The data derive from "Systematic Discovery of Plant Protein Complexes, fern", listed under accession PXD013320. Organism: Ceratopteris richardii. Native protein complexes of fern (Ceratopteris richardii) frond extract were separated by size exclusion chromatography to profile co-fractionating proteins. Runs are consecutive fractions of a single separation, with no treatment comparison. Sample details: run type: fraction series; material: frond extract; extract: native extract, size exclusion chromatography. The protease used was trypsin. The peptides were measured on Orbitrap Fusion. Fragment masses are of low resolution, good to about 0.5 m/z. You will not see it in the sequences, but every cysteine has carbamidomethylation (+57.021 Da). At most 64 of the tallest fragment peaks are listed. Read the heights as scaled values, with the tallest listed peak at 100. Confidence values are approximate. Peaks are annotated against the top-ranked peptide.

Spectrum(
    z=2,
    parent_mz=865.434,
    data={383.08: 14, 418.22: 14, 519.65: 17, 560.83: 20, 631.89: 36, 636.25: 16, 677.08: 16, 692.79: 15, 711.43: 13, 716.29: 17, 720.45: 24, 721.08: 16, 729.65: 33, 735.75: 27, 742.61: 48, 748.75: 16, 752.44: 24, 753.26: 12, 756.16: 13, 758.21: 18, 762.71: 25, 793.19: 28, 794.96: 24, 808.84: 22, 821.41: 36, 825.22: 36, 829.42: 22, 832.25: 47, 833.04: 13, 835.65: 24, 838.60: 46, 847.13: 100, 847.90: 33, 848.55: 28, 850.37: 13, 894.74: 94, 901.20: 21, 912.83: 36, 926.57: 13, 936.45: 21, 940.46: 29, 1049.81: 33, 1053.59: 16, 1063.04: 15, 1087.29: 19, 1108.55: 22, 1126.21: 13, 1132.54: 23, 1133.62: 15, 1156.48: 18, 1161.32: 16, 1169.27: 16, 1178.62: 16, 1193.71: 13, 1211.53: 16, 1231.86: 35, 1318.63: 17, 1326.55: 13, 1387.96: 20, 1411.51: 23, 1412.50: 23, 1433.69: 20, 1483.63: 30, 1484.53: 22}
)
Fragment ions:
ion	m/z
y(4)	418.22
y(11)	1132.54
y(12) +W	1318.63
y(14)²⁺ +PV	758.21
b(9)	940.46
b(12) +ASL	1211.53
b(14) +TV	1411.51
y(11) M+1	1133.62
b(14) M+1	1412.50
What it could be:
* SGAPVWNNNASLTVGSR [0.65]
* something else [0.35]
Measured neutral mass: 1728.853 Da